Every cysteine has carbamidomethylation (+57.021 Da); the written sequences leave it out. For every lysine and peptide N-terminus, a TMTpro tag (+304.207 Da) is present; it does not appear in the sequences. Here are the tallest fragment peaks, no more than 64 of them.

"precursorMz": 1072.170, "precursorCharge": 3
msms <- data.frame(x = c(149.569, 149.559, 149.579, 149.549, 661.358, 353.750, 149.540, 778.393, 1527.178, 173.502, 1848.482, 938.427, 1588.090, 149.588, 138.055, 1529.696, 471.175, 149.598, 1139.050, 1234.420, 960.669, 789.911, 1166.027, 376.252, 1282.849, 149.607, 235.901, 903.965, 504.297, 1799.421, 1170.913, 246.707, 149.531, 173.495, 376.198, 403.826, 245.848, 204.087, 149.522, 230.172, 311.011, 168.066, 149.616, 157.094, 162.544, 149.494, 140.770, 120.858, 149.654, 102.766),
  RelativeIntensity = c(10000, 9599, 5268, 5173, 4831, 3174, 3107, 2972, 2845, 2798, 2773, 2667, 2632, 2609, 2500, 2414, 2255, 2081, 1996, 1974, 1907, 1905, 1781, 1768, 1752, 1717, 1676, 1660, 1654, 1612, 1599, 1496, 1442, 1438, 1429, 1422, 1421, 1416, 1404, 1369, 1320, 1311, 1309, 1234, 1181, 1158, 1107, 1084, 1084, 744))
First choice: AGSEECPEEDVEAADQGEEGDVKR [90%]
Mods: only the fixed ones | Bond coverage: 8 of 23 | Protein: Lysine-specific demethylase 4A (Kdm4a, Q8BW72) | Species: Mus musculus | Measured neutral mass: 3213.488 Da | Stretches of unproven order: G2-E5, P7-D10, V11-E12, A13-D15, Q16-E18, E19-D21, V22-R24
Labelled peaks: 353.750: y3(2+), 504.297: y6(2+), 661.358: y9(2+), 789.911: y12(2+), 903.965: y14(2+), 1139.050: y18(2+), 376.252: b1, 778.393: b5, 938.427: b6

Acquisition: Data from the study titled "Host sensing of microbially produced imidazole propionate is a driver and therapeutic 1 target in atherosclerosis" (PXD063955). Derived from Mus musculus. Proteins were proteolysed with trypsin. Fragmentation by HCD; spectra measured on Orbitrap Fusion.